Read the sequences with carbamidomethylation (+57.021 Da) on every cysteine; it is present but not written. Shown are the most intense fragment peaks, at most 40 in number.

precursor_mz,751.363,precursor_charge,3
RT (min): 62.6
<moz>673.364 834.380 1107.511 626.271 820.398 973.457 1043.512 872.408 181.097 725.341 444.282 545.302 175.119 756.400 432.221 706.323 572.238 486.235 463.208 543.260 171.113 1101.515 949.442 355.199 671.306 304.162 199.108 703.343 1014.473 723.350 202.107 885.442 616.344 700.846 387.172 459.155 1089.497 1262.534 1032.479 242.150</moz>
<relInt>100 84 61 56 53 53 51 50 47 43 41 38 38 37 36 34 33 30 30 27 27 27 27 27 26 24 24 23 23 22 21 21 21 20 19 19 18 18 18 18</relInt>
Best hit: MPSAVGYQPTLGTEM(+15.99)GALQER
How sure: almost certain
Alternative assignments: -
Mods: oxidation on M15
Monoisotopic mass: 2251.0613 Da
Matched intensity: 67%
Backbone bonds with an ion: 15 of 20
Protein match: ATP synthase subunit beta, chloroplastic (atpB, D1J7B4)
Residues: 281-301
Measured neutral mass: 2251.067 Da
Residues the ladder does not order: M1-A4, P9-T10, G12-T13
Annotation: 673.36 y6 | 834.38 b8 | 1107.51 y10 | 820.40 y7 | 1043.51 y10-CH4SO | 181.10 int(PT-H2O) | 545.30 y4 | 175.12 y1 | 756.40 y7-CH4SO | 432.22 y3 | 706.32 b7 | 486.24 b5 | 543.26 b6 | 171.11 int(AV) | 949.44 y8 | 355.20 int(PSAV) | 304.16 y2 | 199.11 int(PT) | 1014.47 b10-H2O | 885.44 y8-CH4SO | 616.34 y5 | 700.85 y13-H2O²⁺ | 387.17 b4 | 1089.50 y10-H2O | 1032.48 b10 | 242.15 int(LQ)

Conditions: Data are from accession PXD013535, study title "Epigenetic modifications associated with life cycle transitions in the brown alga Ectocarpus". The biological source of the sample is Ectocarpus siliculosus. Sample details: strain: Ec32; material: histones from isolated nuclei; extract: acid-extracted histones, SDS-PAGE gel band, protease digest. Digested with trypsin. The instrument in this experiment was Q Exactive HF-X; ions were fragmented by HCD.